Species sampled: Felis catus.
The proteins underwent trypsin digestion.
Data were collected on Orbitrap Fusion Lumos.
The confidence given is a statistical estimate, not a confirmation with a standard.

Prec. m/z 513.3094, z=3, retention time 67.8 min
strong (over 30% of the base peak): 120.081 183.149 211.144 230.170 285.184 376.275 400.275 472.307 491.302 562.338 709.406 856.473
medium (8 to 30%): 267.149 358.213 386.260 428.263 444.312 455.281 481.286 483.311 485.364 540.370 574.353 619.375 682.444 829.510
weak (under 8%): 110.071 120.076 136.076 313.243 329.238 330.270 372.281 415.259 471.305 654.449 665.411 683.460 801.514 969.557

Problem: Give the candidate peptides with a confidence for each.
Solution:
1. NK[+229.1629]PLFFADK[+229.1629], probability 0.99

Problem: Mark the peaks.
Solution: 376.275: y1, 491.302: y2, 562.338: y3, 709.406: y4, 856.473: y5, 969.557: y6, 472.307: b2, 285.184: b3²⁺, 682.444: b4, 829.510: b5, 415.259: b5²⁺, 455.281: b2-NH3, 665.411: b4-NH3, 444.312: a2, 654.449: a4, 801.514: a5, 183.149: internal PL-CO, 211.144: internal PL, 358.213: internal PLF, 120.081: Imm-F, 230.170: whole tag

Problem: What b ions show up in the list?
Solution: b2, b3, b4 and b5.